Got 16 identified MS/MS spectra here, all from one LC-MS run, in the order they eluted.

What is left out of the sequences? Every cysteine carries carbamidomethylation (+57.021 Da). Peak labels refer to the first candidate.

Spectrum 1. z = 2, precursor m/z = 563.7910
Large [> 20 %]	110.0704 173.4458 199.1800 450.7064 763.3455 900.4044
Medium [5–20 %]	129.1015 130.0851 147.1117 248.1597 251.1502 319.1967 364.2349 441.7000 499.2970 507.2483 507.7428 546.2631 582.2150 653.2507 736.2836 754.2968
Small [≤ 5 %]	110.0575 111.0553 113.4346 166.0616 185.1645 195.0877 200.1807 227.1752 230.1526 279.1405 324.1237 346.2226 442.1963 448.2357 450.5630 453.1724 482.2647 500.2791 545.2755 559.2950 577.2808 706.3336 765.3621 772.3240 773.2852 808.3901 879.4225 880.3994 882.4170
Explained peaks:
110.0704: immonium H
129.1015: y1-H2O
130.0851: y1-NH3
147.1117: y1
195.0877: int(HG)
199.1800: a2
227.1752: b2
230.1526: y2-H2O
248.1597: y2
251.1502: int(IH)
319.1967: y3
346.2226: b3-H2O
364.2349: b3
441.7000: y8-H2O 2+
442.1963: y8-NH3 2+
448.2357: y4
450.7064: y8 2+
453.1724: int(HGEE)
507.2483: y9 2+
577.2808: y5
706.3336: y6
763.3455: y7
808.3901: b7
879.4225: b8
900.4044: y8
Candidates:
#1 IIHGEEEATK, very high

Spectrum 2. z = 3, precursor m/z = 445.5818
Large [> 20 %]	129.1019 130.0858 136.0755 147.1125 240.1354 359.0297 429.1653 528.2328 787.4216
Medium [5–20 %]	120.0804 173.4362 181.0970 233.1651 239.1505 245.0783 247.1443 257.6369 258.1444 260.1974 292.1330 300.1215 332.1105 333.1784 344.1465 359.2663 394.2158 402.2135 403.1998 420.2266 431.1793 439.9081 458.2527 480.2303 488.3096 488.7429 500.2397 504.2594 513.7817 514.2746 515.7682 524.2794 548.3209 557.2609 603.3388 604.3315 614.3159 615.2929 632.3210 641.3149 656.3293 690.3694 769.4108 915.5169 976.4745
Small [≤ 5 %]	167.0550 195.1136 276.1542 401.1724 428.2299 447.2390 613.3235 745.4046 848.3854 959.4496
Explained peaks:
129.1019: y1-H2O
130.0858: y1-NH3
136.0755: immonium Y
147.1125: y1
245.0783: int(DE)
260.1974: y2
300.1215: int(PSD)
332.1105: int(SDE)
344.1465: int(DEV)
359.2663: y3
394.2158: y7 2+
402.2135: b3-H2O
403.1998: b3-NH3
420.2266: b3
429.1653: int(PSDE)
431.1793: int(SDEV)
439.9081: prec-NH3 3+
480.2303: b8-NH3 2+
488.3096: y4
488.7429: b8 2+
513.7817: y9-NH3 2+
528.2328: int(PSDEV)
548.3209: b4
603.3388: y5
641.3149: int(PSDEVL)
690.3694: y6
769.4108: y7-H2O
787.4216: y7
915.5169: y8
959.4496: b8-NH3
976.4745: b8
Candidates:
#1 KYQKPSDEVLK, very high

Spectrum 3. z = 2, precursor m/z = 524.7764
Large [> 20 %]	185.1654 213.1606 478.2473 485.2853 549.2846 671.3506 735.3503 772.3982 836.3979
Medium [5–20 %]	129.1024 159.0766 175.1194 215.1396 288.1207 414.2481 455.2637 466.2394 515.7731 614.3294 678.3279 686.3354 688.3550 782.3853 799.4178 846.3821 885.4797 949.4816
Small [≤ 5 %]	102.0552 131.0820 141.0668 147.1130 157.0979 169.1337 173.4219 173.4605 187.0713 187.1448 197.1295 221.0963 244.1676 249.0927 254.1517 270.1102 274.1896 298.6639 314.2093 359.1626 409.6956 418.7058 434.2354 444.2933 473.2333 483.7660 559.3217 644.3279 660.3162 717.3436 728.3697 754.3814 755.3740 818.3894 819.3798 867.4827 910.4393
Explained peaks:
102.0552: immonium E
131.0820: int(TG-CO)
141.0668: int(TG-H2O)
159.0766: int(TG)
175.1194: y1
185.1654: a2
187.0713: int(GE)
187.1448: int(LT-CO)
197.1295: int(LT-H2O)
213.1606: b2
215.1396: int(LT)
270.1102: int(TGE-H2O)
274.1896: y2
288.1207: int(TGE)
314.2093: b3
409.6956: y8-H2O 2+
414.2481: y4-CH4SO
418.7058: y8 2+
466.2394: y9-H2O 2+
478.2473: y4
485.2853: y5-CH4SO
515.7731: prec-H2O 2+
549.2846: y5
614.3294: y6-CH4SO
660.3162: y6-H2O
671.3506: y7-CH4SO
678.3279: y6
717.3436: y7-H2O
735.3503: y7
772.3982: y8-CH4SO
818.3894: y8-H2O
836.3979: y8
885.4797: y9-CH4SO
949.4816: y9
Candidates:
#1 VLTGEAGM[Oxidation]VR, very high

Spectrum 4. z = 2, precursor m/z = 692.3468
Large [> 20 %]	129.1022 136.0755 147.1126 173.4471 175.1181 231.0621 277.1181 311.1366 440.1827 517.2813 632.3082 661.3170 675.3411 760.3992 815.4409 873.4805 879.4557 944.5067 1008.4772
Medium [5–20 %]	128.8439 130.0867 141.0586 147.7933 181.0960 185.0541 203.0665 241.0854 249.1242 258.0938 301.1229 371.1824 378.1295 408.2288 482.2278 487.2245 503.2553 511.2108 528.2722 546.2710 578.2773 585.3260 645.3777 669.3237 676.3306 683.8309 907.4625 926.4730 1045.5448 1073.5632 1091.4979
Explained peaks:
175.1181: y1
311.1366: b3
440.1827: b4
503.2553: y4
511.2108: b5
528.2722: y9-H2O 2+
632.3082: y5
683.8309: prec-NH3 2+
760.3992: y6
873.4805: y7
944.5067: y8
1073.5632: y9
Candidates:
#1 [Gln->pyro-Glu]-QAQEAIKEQAER, very high

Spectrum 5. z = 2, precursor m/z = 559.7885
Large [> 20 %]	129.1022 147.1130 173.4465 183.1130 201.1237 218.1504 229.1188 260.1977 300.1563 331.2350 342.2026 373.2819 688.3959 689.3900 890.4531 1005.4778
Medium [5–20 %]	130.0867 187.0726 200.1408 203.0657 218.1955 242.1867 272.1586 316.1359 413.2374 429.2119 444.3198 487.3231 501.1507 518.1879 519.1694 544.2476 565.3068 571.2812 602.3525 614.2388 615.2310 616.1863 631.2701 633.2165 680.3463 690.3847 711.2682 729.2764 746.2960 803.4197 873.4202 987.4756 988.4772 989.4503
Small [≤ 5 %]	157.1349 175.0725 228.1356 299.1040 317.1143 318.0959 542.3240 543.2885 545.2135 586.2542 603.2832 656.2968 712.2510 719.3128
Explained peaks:
129.1022: y1-H2O
130.0867: y1-NH3
147.1130: y1
175.0725: int(DS-CO)
200.1408: int(NI-CO)
201.1237: a2
203.0657: int(DS)
228.1356: int(NI)
229.1188: b2
242.1867: y2-H2O
260.1977: y2
318.0959: int(DSD)
373.2819: y3
429.2119: int(SNNI)
487.3231: y4
614.2388: b6-H2O
615.2310: b6-NH3
688.3959: y6
729.2764: b7-NH3
746.2960: b7
803.4197: y7
873.4202: y8-NH3
890.4531: y8
987.4756: y9-H2O
988.4772: y9-NH3
1005.4778: y9
Candidates:
#1 IDSDSNNIIK, very high

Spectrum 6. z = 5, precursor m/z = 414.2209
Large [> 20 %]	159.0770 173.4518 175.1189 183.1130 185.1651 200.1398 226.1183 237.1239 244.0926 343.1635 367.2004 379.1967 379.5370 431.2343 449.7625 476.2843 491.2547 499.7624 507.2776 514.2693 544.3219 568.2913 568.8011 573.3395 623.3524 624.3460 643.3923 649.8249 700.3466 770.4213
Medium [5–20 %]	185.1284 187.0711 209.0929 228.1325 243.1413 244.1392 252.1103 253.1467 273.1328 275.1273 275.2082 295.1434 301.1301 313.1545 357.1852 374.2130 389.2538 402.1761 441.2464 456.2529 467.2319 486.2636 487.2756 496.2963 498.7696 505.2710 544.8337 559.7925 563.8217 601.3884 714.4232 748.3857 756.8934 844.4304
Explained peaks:
175.1189: y1
185.1651: a2
244.0926: int(DAG)
244.1392: y4-H2O 2+
253.1467: y4 2+
343.1635: int(VDAG)
374.2130: y6 2+
379.1967: y9 3+
402.1761: int(TYH)
431.2343: y7 2+
456.2529: b5
467.2319: y11 3+
487.2756: y4-H2O
491.2547: y8-NH3 2+
499.7624: y8 2+
568.2913: y9 2+
649.8249: y10 2+
700.3466: y11 2+
748.3857: y12-NH3 2+
756.8934: y12 2+
844.4304: y7-NH3
Candidates:
#1 LVDAGVLTYHHNLESSRR, very high

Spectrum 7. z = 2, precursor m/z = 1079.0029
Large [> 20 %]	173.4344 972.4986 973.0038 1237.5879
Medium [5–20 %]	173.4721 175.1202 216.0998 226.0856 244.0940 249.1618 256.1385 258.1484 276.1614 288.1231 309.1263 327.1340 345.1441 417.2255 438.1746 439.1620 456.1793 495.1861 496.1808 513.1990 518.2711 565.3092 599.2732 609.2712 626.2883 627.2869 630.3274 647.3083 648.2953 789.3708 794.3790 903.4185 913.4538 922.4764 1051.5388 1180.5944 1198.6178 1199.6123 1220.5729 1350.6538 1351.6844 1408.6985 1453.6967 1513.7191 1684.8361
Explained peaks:
216.0998: a2
226.0856: b2-H2O
244.0940: b2
258.1484: y2-H2O
276.1614: y2
288.1231: int(TEG)
327.1340: b3-H2O
345.1441: b3
456.1793: b4-H2O
513.1990: b5-H2O
518.2711: y4
626.2883: b6-H2O
647.3083: y5
794.3790: y6
903.4185: b8-NH3
922.4764: y7
1220.5729: y10-NH3
1237.5879: y10
1350.6538: y11
1513.7191: y12
Candidates:
#1 ENTEGLYIGEEKFENQEK, high

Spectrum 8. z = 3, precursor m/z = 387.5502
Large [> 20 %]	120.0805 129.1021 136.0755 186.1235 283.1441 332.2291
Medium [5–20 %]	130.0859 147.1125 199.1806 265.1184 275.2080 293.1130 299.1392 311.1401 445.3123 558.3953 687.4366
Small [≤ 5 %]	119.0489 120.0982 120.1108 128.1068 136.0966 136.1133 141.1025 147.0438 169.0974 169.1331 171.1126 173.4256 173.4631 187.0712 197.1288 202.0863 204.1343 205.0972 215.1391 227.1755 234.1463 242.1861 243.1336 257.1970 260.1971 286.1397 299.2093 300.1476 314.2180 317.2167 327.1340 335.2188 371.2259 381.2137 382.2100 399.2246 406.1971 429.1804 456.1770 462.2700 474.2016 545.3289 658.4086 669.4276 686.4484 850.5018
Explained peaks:
120.0805: immonium F
129.1021: y1-H2O
130.0859: y1-NH3
136.0755: immonium Y
147.1125: y1
171.1126: int(IG)
186.1235: int(GK)
199.1806: int(II-CO)
215.1391: int(EI-CO)
227.1755: int(II)
243.1336: int(EI)
257.1970: y2-H2O
265.1184: int(YE-CO)
275.2080: y2
283.1441: a2
293.1130: int(YE)
299.1392: int(YY-CO)
299.2093: int(IGK)
311.1401: b2
314.2180: y3-H2O
327.1340: int(YY)
332.2291: y3
335.2188: y6-H2O 2+
406.1971: int(YEI)
445.3123: y4
456.1770: int(YYE)
474.2016: b3
558.3953: y5
669.4276: y6-H2O
687.4366: y6
850.5018: y7
Candidates:
#1 FYYEIIGKK, very high

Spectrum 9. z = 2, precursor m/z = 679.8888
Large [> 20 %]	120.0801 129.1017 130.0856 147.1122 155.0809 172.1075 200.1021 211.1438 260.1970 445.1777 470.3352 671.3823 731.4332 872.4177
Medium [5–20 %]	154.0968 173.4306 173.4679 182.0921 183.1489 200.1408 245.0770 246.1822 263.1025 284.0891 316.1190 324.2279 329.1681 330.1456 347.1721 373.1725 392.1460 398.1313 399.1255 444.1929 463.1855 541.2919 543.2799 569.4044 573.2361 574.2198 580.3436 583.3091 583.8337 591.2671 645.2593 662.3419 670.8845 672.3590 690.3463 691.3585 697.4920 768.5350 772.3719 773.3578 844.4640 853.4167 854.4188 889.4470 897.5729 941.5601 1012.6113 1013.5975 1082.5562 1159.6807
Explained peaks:
120.0801: immonium F
129.1017: y1-H2O
130.0856: y1-NH3
147.1122: y1
172.1075: a2
182.0921: b2-H2O
183.1489: int(PL-CO)
200.1021: b2
200.1408: int(AK)
211.1438: int(PL)
245.0770: int(DE)
260.1970: y2
263.1025: int(FD)
324.2279: int(PLI)
330.1456: b3-NH3
347.1721: b3
392.1460: int(FDE)
444.1929: b4-H2O
445.1777: b4-NH3
463.1855: int(AFDE)
470.3352: y4
541.2919: b10-H2O 2+
569.4044: y5
573.2361: b5-H2O
574.2198: b5-NH3
580.3436: y10 2+
645.2593: b6-NH3
670.8845: prec-H2O 2+
671.3823: prec-NH3 2+
697.4920: y6
768.5350: y7
772.3719: b7-H2O
773.3578: b7-NH3
872.4177: b8-NH3
889.4470: b8
897.5729: y8
1012.6113: y9
1082.5562: b10-NH3
1159.6807: y10
Candidates:
#1 QAFDEAKVPLIK, very high

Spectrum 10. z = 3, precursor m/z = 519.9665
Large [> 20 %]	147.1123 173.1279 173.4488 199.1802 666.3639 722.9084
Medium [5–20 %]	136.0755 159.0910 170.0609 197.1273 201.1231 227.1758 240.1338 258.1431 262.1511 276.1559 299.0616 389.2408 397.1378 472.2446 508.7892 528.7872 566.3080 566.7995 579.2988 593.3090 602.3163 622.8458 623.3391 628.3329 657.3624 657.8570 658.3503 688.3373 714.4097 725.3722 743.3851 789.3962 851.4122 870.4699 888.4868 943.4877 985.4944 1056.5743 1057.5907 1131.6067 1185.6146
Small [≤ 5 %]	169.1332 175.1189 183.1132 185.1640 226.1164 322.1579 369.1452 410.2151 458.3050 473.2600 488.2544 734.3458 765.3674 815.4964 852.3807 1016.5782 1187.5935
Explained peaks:
147.1123: y1
173.1279: int(IS-CO)
183.1132: int(IS-H2O)
199.1802: a2
201.1231: int(IS)
227.1758: b2
258.1431: y2-H2O
276.1559: y2
389.2408: y3
508.7892: y8 2+
566.3080: y9 2+
622.8458: y10 2+
657.3624: y11-H2O 2+
657.8570: y11-NH3 2+
666.3639: y11 2+
722.9084: y12 2+
870.4699: y7-H2O
888.4868: y7
1016.5782: y8
1131.6067: y9
Candidates:
#1 IISLDKVREDIEK, very high

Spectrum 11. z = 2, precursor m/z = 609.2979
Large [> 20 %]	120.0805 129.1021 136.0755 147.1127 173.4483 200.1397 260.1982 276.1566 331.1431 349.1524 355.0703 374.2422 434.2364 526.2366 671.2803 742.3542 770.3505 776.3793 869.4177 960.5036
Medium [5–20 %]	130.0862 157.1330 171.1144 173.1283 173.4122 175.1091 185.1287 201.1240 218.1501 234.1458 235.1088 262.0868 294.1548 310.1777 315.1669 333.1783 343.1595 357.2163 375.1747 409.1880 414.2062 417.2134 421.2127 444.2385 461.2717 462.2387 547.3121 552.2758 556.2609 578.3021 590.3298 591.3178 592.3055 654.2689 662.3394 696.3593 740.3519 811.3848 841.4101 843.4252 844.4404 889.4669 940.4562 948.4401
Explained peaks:
120.0805: immonium F
129.1021: y1-H2O
130.0862: y1-NH3
136.0755: immonium Y
147.1127: y1
262.0868: b2
310.1777: y2
375.1747: b3
421.2127: y3-H2O
591.3178: y5-H2O
592.3055: y5-NH3
696.3593: y6
843.4252: y7
Candidates:
#1 M[Oxidation]NIFSGIEYK, very high

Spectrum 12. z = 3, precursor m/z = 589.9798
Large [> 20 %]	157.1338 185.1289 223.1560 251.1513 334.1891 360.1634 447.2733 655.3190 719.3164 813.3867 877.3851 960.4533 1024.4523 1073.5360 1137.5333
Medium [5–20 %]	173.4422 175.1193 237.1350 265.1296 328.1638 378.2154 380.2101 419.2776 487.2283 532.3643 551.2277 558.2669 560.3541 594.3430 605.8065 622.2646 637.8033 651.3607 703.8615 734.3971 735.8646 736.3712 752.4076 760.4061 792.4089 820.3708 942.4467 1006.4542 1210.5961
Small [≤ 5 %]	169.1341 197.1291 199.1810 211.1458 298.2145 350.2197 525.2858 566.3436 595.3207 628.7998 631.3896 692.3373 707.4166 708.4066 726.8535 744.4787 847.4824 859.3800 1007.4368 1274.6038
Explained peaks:
157.1338: a2
169.1341: int(PV-CO)
175.1193: y1
185.1289: b2
197.1291: int(PV)
211.1458: int(IP)
223.1560: int(HI-CO)
237.1350: int(VH)
251.1513: int(HI)
298.2145: b3
328.1638: y6-CH4SO 2+
334.1891: int(PVH)
350.2197: int(VHI)
360.1634: y6 2+
447.2733: int(IPVH)
487.2283: y4-CH4SO
551.2277: y4
558.2669: y5-CH4SO
594.3430: int(PVHIF)
605.8065: y11-CH4SO 2+
622.2646: y5
628.7998: y11-H2O 2+
631.3896: b6
637.8033: y11 2+
651.3607: int(PVHIFG)
655.3190: y6-CH4SO
703.8615: y13-CH4SO 2+
719.3164: y6
726.8535: y13-H2O 2+
735.8646: y13 2+
736.3712: y13 2+ isotope
744.4787: b7
760.4061: y14-CH4SO 2+
792.4089: y14 2+
813.3867: y8-CH4SO
820.3708: y7
859.3800: y8-H2O
877.3851: y8
960.4533: y9-CH4SO
1006.4542: y9-H2O
1007.4368: y9-NH3
1024.4523: y9
1073.5360: y10-CH4SO
1137.5333: y10
1210.5961: y11-CH4SO
1274.6038: y11
Candidates:
#1 AIIPVHIFGTPANM[Oxidation]DR, very high

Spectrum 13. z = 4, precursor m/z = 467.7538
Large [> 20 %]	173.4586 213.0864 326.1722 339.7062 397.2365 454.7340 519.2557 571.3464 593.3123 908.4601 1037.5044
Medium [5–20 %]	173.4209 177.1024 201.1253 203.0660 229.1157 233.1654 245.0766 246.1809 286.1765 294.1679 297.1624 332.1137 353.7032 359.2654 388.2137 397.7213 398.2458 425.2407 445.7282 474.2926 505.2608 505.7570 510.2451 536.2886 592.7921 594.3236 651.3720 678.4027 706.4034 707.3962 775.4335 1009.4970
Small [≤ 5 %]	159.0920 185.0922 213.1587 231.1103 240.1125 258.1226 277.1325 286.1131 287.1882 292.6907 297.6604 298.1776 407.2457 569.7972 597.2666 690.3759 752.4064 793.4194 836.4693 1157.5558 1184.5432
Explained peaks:
185.0922: int(PD-CO)
201.1253: int(IS)
203.0660: int(SD)
213.0864: int(PD)
213.1587: int(LV)
245.0766: int(DE)
246.1809: y2
286.1765: y5 2+
294.1679: b2
297.1624: b5 2+
326.1722: int(IPD)
353.7032: b6 2+
359.2654: y3
388.2137: b7-H2O 2+
425.2407: int(PDLV)
445.7282: b8-H2O 2+
454.7340: b8 2+
474.2926: y4
510.2451: b9-H2O 2+
519.2557: b9 2+
536.2886: b4
571.3464: y5
592.7921: b10 2+
593.3123: b5
678.4027: a6
706.4034: b6
908.4601: b8
1037.5044: b9
Candidates:
#1 HRIEGISDEFIPDLVK, very high

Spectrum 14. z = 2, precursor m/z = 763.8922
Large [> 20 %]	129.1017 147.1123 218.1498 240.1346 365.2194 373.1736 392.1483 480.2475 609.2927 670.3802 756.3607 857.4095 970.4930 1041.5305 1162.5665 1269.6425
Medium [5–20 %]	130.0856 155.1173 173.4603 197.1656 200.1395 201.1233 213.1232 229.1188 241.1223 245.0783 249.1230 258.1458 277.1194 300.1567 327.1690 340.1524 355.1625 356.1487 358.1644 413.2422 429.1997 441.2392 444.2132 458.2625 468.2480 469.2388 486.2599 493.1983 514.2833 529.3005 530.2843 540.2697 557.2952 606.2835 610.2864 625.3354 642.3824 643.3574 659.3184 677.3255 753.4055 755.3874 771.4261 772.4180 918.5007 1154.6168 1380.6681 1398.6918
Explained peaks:
129.1017: y1-H2O
130.0856: y1-NH3
147.1123: y1
200.1395: y2-H2O
201.1233: y2-NH3
218.1498: y2
229.1188: int(DL)
240.1346: b2-H2O
241.1223: b2-NH3
245.0783: int(ED)
249.1230: int(TF)
258.1458: b2
277.1194: int(FE)
300.1567: int(DLA)
340.1524: int(EDL-H2O)
355.1625: b3-H2O
356.1487: b3-NH3
358.1644: int(EDL)
365.2194: y3
373.1736: b3
392.1483: int(FED)
413.2422: int(DLAL)
429.1997: int(EDLA)
458.2625: a4
468.2480: b4-H2O
480.2475: y4
486.2599: b4
493.1983: int(TFED)
529.3005: a5
540.2697: b5-NH3
557.2952: b5
609.2927: y5
642.3824: a6
670.3802: b6
755.3874: prec-NH3 2+
756.3607: y6
771.4261: b7
857.4095: y7
918.5007: b8
970.4930: y8
1041.5305: y9
1154.6168: y10
1162.5665: b10
1269.6425: y11
1380.6681: b12
1398.6918: y12
Candidates:
#1 KEDLALTFEDFAK, very high

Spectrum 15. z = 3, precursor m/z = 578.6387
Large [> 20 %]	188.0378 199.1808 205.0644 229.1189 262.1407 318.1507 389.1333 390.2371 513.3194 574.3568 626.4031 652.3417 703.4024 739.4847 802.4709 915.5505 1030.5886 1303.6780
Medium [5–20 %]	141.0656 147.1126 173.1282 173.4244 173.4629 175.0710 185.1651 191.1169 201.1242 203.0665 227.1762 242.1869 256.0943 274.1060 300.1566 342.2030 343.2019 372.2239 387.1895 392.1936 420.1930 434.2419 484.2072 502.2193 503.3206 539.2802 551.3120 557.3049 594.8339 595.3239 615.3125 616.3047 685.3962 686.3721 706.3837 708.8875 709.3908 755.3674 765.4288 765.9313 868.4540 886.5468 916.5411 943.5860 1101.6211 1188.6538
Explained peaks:
141.0656: b2-CH4SO
147.1126: y1
175.0710: int(DS-CO)
199.1808: int(LI-CO)
201.1242: int(ID-CO)
203.0665: int(DS)
205.0644: b2
227.1762: int(LI)
229.1189: int(ID)
242.1869: int(LK)
256.0943: int(DSA-H2O)
262.1407: y2
274.1060: int(DSA)
300.1566: int(ADL)
318.1507: b3
342.2030: int(LID)
343.2019: y6-H2O 2+
372.2239: y3-H2O
387.1895: int(IDSA)
389.1333: int(DSAD)
390.2371: y3
503.3206: y4
551.3120: y10 2+
557.3049: prec-CH4SO 3+
574.3568: y5
594.8339: y11 2+
652.3417: y12 2+
685.3962: y6-H2O
686.3721: y6-NH3
703.4024: y6
708.8875: y13 2+
709.3908: y13 2+ isotope
765.4288: y14 2+
765.9313: y14 2+ isotope
802.4709: y7
915.5505: y8
1030.5886: y9
1101.6211: y10
1188.6538: y11
1303.6780: y12
Candidates:
#1 GM[Oxidation]LIDSADLVEALKDK, very high

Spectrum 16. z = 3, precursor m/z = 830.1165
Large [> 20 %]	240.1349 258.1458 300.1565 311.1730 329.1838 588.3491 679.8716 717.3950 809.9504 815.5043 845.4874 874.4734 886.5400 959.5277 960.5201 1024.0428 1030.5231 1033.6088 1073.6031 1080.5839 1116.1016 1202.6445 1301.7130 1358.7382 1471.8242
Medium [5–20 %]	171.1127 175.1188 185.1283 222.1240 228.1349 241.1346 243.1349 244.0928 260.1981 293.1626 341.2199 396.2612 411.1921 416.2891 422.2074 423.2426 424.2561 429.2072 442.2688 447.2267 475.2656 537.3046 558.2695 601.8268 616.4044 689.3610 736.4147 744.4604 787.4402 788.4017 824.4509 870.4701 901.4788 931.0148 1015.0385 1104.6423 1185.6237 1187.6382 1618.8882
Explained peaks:
171.1127: int(GL)
175.1188: y1
185.1283: int(AL)
228.1349: int(IN)
240.1349: b2-H2O
243.1349: int(LE)
258.1458: b2
300.1565: int(LEG)
311.1730: b3-H2O
329.1838: b3
423.2426: y7 2+
424.2561: b4-H2O
442.2688: b4
447.2267: int(GLEF)
475.2656: y4
537.3046: y9 2+
588.3491: y5
601.8268: y10 2+
679.8716: y12 2+
717.3950: y6
736.4147: y13 2+
809.9504: y14 2+
824.4509: prec-NH3 3+
845.4874: y7
870.4701: b8
874.4734: y15 2+
931.0148: y16 2+
959.5277: y17 2+
960.5201: y8
1015.0385: y18-H2O 2+
1024.0428: y18 2+
1073.6031: y9
1080.5839: y19 2+
1116.1016: y20 2+
1185.6237: y10-NH3
1187.6382: b11
1202.6445: y10
1301.7130: y11
1358.7382: y12
1471.8242: y13
1618.8882: y14
Candidates:
#1 EKALEGLEFLGVELDKEINSVR, very high

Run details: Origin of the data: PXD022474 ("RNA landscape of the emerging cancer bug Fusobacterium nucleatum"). The sample under study is from Fusobacterium nucleatum subsp. nucleatum ATCC 23726. The study maps the RNA landscape of Fusobacterium nucleatum and tests the regulatory sRNA FoxI by proteomics. Total protein or outer membrane fractions were analysed from bacteria carrying an empty vector, a FoxI overexpression plasmid, or a plasmid expressing the mutant FoxI-3C, with a gel region of interest analysed. The proteins had been digested by trypsin. Note that the data were acquired on Orbitrap Fusion with HCD fragmentation.